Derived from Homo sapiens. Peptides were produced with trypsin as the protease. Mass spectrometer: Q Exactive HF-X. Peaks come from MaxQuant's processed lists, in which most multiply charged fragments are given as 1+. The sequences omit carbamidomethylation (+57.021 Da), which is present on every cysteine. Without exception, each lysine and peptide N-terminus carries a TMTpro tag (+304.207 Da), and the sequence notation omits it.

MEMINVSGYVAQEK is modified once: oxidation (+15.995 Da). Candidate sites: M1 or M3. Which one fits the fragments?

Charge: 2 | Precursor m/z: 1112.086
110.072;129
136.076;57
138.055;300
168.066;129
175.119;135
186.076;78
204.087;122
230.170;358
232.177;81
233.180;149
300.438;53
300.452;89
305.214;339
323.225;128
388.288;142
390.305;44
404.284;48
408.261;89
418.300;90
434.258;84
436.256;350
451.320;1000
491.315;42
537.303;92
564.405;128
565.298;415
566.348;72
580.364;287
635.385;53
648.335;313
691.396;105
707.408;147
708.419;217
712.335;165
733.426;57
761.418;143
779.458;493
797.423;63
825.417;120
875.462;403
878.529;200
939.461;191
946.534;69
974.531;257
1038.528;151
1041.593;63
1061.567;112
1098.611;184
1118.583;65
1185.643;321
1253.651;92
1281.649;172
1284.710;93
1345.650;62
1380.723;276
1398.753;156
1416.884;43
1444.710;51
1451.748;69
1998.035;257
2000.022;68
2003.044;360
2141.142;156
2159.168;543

The modification sits at M3, so the peptide is MEM[+15.9949]INVSGYVAQEK. Fits M3, not M1: b1 at 436.256 and b2 at 565.298.

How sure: near certain
Marked peaks: {"immonium Y": 136.076, "tag ion": 305.214, "a1": 408.261, "b1": 436.256, "y1": 451.320, "a2": 537.303, "b2": 565.298, "y2": 580.364, "b3-CH4SO": 648.335, "y3-NH3": 691.396, "y3": 708.419, "b3": 712.335, "b4-CH4SO": 761.418, "y4": 779.458, "a4": 797.423, "b4": 825.417, "b5-CH4SO": 875.462, "y5": 878.529, "b5": 939.461, "b6-CH4SO": 974.531, "b6": 1038.528, "y6": 1041.593, "b7-CH4SO": 1061.567, "y7": 1098.611, "b8-CH4SO": 1118.583, "y8": 1185.643, "b9-CH4SO": 1281.649, "y9": 1284.710, "b9": 1345.650, "b10-CH4SO": 1380.723, "y10": 1398.753, "b10": 1444.710, "b11-CH4SO": 1451.748}